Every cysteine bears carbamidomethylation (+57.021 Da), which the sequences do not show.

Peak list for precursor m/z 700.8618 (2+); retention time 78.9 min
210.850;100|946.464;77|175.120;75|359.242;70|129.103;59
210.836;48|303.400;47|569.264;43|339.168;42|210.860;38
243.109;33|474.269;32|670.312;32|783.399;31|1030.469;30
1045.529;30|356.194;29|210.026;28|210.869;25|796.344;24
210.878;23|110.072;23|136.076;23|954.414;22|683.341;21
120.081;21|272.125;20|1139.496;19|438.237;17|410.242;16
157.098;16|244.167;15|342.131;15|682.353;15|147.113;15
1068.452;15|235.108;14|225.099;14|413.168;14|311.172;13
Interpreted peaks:
immonium H 110.072
immonium Y 136.076
y1 175.120
b2-18 225.099
b2 243.109
b3-17 339.168
b3 356.194
b4-17 438.237
y4 569.264
y5 670.312
y6 783.399
y7 946.464
y8 1045.529
Top hit: QNLVYLTPHCR [firm, 99%]
Mods: only the fixed ones; Molecular formula: C61H97N19O17S; Theoretical neutral mass: 1399.7031 Da; Precursor error: +4.3 ppm; Explained intensity: 38%; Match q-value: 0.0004; Organism: Drosophila melanogaster; Order not fixed by the main ion series: Q1-N2, P8-C10

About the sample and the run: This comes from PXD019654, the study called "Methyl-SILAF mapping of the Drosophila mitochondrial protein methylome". In terms of species, the sample is from Drosophila melanogaster. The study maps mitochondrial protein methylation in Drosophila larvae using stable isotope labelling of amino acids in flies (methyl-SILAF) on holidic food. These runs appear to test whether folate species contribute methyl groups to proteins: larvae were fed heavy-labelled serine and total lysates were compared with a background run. Peptides were produced with trypsin as the protease. Which fragmentation method? HCD.